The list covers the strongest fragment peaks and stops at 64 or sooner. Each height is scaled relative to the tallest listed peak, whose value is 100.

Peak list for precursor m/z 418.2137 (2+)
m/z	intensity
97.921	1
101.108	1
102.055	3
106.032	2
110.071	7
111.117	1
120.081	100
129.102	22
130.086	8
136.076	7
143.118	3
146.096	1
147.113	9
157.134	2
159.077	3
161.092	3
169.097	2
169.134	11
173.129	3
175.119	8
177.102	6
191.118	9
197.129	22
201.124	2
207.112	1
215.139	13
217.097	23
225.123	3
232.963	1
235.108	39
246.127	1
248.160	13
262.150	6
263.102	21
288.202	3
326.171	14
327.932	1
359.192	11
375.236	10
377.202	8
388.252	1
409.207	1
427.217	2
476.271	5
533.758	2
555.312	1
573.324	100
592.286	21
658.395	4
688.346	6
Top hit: FDPVETK
How sure: 99%
Modified residues: none
Formula: C38H58N8O13
Monoisotopic mass: 834.4123 Da
Precursor mass error: +0.6 ppm
Cleavages seen: 6 of 6
Source protein: ERO1-like protein beta (Ero1b, Q8R2E9)
Protein positions: 287-293
Taxon: Mus musculus
Observed mass: 834.413 Da
Residues whose order the peaks leave open: none
Peak assignments:
- K immonium, 101.11
- E immonium, 102.06
- F immonium, 120.08
- y1-18, 129.10
- y1-17, 130.09
- y1, 147.11
- int(PV-28), 169.13
- int(PV), 197.13
- a2, 235.11
- y2, 248.16
- b2, 263.10
- int(PVE), 326.17
- y3-18, 359.19
- y3, 377.20
- parent-18^2, 409.21
- int(PVET), 427.22
- y4, 476.27
- y5-18, 555.31
- y5, 573.32
- y6, 688.35

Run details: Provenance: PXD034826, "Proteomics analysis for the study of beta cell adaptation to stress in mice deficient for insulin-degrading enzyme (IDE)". Species of origin: Mus musculus. Sample conditions: strain: NOD; material: pancreatic islets. Enzyme used for proteolysis: trypsin. Spectra were acquired on timsTOF. Note that fragments of known charge are reported as if singly charged.